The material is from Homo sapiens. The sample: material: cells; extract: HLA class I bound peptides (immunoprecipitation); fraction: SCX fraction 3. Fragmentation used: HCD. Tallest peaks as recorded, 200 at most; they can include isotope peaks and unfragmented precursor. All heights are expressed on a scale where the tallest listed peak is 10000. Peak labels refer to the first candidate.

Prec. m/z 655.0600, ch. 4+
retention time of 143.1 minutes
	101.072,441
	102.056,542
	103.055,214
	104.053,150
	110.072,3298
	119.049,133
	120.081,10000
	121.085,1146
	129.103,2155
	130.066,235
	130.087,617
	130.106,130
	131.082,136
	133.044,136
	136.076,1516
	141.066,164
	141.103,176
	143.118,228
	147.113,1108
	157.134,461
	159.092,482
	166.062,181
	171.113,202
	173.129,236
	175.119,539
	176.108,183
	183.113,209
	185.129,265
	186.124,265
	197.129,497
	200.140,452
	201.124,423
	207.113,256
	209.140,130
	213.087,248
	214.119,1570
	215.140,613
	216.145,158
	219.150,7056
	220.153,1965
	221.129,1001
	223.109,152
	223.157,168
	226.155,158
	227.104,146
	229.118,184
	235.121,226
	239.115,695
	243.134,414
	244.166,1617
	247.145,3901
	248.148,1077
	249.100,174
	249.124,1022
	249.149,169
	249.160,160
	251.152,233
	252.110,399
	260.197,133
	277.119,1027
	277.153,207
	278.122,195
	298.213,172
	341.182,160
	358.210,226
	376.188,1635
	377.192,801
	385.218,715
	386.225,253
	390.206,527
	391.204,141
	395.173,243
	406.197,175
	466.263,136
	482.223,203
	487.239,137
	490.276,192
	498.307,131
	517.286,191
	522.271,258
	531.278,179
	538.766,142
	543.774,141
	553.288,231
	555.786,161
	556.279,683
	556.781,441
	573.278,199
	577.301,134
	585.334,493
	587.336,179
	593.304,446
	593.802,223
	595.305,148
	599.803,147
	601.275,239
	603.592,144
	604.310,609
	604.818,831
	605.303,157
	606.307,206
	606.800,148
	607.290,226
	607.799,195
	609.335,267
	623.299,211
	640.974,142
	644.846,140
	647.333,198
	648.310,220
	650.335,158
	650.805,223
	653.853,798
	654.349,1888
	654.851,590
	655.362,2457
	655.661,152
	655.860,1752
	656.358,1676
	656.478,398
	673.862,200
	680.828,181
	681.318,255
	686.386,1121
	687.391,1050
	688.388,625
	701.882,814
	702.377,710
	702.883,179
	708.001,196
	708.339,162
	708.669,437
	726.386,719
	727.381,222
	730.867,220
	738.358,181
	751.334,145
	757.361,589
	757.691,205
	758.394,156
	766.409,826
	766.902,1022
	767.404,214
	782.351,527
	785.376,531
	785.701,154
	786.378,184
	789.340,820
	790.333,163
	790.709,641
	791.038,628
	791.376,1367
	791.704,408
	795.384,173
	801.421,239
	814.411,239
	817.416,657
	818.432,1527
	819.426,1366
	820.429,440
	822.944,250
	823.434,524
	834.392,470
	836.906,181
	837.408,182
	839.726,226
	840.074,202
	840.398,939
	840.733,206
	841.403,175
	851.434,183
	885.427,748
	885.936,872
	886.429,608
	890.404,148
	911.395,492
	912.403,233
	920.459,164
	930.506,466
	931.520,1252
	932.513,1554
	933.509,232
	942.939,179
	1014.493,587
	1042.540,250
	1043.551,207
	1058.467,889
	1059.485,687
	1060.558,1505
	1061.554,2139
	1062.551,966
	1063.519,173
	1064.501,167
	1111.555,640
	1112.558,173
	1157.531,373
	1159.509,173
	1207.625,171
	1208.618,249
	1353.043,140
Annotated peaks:
* 147.113 = y1 +K
* 244.166 = y2 +P
* 358.210 = y3 +N
* 782.351 = y6 +TC(cam)Y
* 911.395 = y7 +E
* 1058.467 = y8 +F
* 1157.531 = y9 +V
* 836.906 = y13++
* 885.427 = y14++ +P
* 942.939 = y15++ +N(deam)
* 757.361 = y18+++ +FTH
* 247.145 = b2 +VF
* 730.867 = b12++
* 129.103 = y1-H2O
* 130.087 = y1-NH3
* 226.155 = y2-H2O
* 341.182 = y3-NH3
* 1064.501 = b9-H2O
* 219.150 = a2
* 650.805 = parent-NH3++++
* 213.087 = int. N(deam)P
* 221.129 = int. FT-CO
* 223.157 = int. LH-CO
* 235.121 = int. PH
* 239.115 = int. TH
* 249.124 = int. FT
* 251.152 = int. LH
* 277.119 = int. FE
* 376.188 = int. VFE
* 101.072 = Imm-Q
* 102.056 = Imm-E
* 110.072 = Imm-H
* 120.081 = Imm-F
* 133.044 = Imm-C(cam)
* 136.076 = Imm-Y
* 121.085 = Imm-F M+1
* 130.106 = y1-H2O M+1
* 220.153 = a2 M+1
* 248.148 = b2 M+1
* 249.149 = b2 M+2
* 278.122 = int. FE M+1
* 377.192 = int. VFE M+1
* 757.691 = y18+++ M+1
* 837.408 = y13++ M+1
* 885.936 = y14++ M+1
* 886.429 = y14++ M+2
* 912.403 = y7 M+1
Interpretation: VFTFTHN(deam)PHQLHVFETC(cam)YNPK, good, 85%; alternatively VFTFTHNPHQ(deam)LHVFETC(cam)YNPK, speculative, 5%; alternatively VFTFTHNPHQLHVFETC(cam)YNPK at M+1, speculative, 5%
Precursor mass error: -4.2 ppm | Explained intensity: 44% | Source protein: WD repeat domain phosphoinositide-interacting protein 3 (WDR45B, Q5MNZ6) | Stretches of unproven order: V1-F2, F4-H6, H9-H12, T16-Y18